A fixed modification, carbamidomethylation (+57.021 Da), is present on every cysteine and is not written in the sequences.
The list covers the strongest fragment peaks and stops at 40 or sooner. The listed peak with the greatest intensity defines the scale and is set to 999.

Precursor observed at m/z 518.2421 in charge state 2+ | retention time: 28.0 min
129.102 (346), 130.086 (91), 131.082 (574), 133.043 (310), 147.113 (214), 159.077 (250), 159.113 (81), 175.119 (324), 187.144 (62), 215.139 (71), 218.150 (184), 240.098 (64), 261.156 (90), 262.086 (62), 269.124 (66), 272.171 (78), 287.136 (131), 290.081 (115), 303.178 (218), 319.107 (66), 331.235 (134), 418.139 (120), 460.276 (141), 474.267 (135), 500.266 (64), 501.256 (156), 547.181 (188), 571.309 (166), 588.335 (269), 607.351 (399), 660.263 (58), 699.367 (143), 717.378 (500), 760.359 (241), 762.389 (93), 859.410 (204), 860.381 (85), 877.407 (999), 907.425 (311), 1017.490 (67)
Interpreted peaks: 147.113 -> y1+, 218.150 -> y2+, 331.235 -> y3+, 460.276 -> y4+, 588.335 -> y5+, 717.378 -> y6+, 877.407 -> y7+, 159.077 -> b2+, 319.107 -> b3+, 129.102 -> y1-H2O+, 130.086 -> y1-NH3+, 571.309 -> y5-NH3+, 699.367 -> y6-H2O+, 860.381 -> y7-NH3+, 131.082 -> a2+, 262.086 -> CE-CO internal, 290.081 -> CE internal, 418.139 -> CEQ internal, 547.181 -> CEQE internal, 133.043 -> immonium C(cam)
Peptide candidates:
1. SACEQELAK 99%
Matched intensity: 63%
Bond coverage: 7 of 8

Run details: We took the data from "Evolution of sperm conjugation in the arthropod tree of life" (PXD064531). Experimental condition: organism: Cuerna striata; material: spermatostyles (pooled from several males); extract: SDS-PAGE gel slice, in-gel tryptic digest; fraction: gel slice 4. Digest: trypsin. Note that the instrument was Orbitrap Fusion Lumos.